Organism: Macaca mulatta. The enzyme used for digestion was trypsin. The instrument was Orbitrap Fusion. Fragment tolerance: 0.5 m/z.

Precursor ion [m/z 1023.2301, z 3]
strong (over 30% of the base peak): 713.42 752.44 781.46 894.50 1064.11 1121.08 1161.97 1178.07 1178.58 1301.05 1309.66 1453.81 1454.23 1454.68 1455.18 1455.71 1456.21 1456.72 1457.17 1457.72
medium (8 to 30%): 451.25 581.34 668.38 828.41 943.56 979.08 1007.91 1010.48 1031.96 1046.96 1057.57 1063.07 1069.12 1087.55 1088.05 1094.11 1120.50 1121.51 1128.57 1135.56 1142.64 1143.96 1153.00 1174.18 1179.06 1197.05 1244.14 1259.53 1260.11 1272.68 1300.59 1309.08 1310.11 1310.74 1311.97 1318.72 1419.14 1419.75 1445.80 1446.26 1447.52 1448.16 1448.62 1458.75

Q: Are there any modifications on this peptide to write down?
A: Yes. Modification(s): a TMTpro tag on the N-terminus, a TMTpro tag on K13 and a TMTpro tag on K18.

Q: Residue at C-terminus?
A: K, lysine.

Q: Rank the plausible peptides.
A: (tmtpro)-YLSLIYTNYEAGK(tmtpro)DDYVK(tmtpro) - 99%

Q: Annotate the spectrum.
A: 451.25 (y1), 581.34 (b2), 668.38 (b3), 713.42 (y3), 752.44 (y8++), 781.46 (b4), 828.41 (y4), 894.50 (b5), 943.56 (y5), 1057.57 (b6), 1063.07 (b13++), 1087.55 (y13++), 1121.08 (b14++), 1143.96 (y14++), 1178.58 (b15++), 1244.14 (y16++), 1260.11 (b16++), 1272.68 (b8), 1301.05 (y17++), 1309.66 (b17++)

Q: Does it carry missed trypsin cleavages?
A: 1, after K13.

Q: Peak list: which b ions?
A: b2, b3, b4, b5, b6, b8, b13, b14, b15, b16 and b17.

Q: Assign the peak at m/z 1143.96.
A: The peak at m/z 1143.96 is y14++: the last 14 residues (IYTNYEAGKDDYVK), charge 2+.